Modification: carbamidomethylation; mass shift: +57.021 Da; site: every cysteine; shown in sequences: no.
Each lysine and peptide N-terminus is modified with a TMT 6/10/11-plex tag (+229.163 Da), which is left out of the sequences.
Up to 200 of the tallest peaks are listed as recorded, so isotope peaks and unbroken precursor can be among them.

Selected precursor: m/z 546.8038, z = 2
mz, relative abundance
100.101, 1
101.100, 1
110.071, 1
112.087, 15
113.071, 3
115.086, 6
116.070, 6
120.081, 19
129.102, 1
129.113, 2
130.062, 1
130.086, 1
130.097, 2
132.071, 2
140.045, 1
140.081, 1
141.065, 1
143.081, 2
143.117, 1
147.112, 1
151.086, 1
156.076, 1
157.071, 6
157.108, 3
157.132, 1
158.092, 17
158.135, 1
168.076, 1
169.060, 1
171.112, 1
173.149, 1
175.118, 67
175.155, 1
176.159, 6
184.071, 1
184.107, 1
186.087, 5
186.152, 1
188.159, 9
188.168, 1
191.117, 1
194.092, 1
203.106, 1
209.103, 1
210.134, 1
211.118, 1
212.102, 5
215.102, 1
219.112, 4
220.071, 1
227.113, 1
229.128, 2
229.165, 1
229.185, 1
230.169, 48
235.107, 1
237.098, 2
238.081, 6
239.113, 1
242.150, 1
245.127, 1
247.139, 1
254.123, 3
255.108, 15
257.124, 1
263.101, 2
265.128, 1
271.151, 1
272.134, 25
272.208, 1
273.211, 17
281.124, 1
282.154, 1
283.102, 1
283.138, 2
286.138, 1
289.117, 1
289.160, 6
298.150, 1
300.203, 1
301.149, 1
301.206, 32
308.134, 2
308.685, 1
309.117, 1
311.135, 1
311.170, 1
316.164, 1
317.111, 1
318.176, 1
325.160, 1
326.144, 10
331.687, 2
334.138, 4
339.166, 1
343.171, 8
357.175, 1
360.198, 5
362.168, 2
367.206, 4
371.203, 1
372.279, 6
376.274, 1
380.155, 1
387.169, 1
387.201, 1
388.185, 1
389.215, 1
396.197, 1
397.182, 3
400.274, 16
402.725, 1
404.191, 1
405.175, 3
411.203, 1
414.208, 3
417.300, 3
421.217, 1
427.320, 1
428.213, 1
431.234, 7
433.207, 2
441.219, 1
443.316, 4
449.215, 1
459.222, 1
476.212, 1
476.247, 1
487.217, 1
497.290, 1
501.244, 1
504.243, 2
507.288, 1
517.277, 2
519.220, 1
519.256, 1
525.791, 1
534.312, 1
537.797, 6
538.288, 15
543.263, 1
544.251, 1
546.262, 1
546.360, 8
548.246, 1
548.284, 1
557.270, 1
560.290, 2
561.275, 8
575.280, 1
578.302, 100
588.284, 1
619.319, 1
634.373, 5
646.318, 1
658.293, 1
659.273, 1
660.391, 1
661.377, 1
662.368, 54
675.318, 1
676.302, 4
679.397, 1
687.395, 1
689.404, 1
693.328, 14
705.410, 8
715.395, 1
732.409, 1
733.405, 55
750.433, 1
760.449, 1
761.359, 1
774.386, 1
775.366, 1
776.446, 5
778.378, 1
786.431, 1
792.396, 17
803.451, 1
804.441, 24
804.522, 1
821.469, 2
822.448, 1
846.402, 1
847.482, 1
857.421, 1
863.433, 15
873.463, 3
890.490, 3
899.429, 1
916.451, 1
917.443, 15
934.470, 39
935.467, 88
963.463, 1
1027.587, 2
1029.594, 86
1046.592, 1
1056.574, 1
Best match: AVDFAANR [very high]
Modifications: only the fixed ones
Theoretical neutral mass: 1091.5926 Da
Explained intensity: 60%
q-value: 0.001
Protein match: Very long-chain specific acyl-CoA dehydrogenase, mitochondrial (NEMVEDRAFT_v1g226991, A7SA87)
Position in protein: 285-292
Taxon: Nematostella vectensis
Order not shown by the fragments: none
Peak identities: y(1) (175.118), y(2) (289.160), y(3) (360.198), y(4) (431.234), y(5) (578.302), y(6) (693.328), y(7) (792.396), b(1) (301.206), b(2) (400.274), b(4) (662.368), b(5) (733.405), b(6) (804.441), y(1)-H2O (157.108), y(1)-NH3 (158.092), y(2)-H2O (271.151), y(2)-NH3 (272.134), y(3)-NH3 (343.171), y(4)-NH3 (414.208), y(5)-NH3 (561.275), y(6)-H2O (675.318), y(6)-NH3 (676.302), y(7)-H2O (774.386), y(7)-NH3 (775.366), y(7)-NH3(2+) (388.185), b(3)-H2O (497.290), b(5)-H2O (715.395), b(6)-H2O (786.431), a(1) (273.211), a(2) (372.279), a(4) (634.373), a(5) (705.410), a(6) (776.446), prec-H2O(2+) (537.797), prec-NH3(2+) (538.288), int AA-CO (115.086), int AA (143.081), int AN (186.087), int FA-CO (191.117), int VD (215.102), int FA (219.112), int DF-CO (235.107), int AAN (257.124), int DF (263.101), int DFA (334.138), int VDF (362.168), int FAAN (404.191), int DFAA (405.175), int VDFA (433.207), imm. R-NH3 (112.087), imm. F (120.081), imm. R (129.113), cleaved tag (230.169)

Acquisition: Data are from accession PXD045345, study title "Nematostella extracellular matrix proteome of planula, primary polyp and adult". The sample was sourced from Nematostella vectensis. The sample was digested using trypsin. Mass spectrometer used: Q Exactive.